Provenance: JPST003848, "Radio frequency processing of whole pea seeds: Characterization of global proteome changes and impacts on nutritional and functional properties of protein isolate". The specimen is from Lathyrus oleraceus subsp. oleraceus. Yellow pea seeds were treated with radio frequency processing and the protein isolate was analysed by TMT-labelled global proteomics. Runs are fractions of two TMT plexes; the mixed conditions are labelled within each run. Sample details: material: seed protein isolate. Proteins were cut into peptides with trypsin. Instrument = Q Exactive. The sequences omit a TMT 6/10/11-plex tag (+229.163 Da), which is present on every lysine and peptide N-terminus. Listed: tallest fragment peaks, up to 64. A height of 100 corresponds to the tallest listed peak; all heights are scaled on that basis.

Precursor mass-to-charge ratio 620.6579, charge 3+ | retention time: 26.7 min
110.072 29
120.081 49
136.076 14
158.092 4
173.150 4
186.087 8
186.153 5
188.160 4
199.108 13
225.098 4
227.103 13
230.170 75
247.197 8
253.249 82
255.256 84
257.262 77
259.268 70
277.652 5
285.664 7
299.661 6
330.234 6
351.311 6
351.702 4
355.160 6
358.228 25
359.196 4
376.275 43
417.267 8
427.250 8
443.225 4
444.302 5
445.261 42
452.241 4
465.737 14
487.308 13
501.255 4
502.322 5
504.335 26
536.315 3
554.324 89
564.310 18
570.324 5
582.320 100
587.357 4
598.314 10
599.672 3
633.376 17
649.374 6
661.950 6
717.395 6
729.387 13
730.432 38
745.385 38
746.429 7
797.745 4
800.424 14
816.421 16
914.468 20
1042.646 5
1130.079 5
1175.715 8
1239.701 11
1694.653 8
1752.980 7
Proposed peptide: no confident match
Precursor neutral mass: 1858.952 Da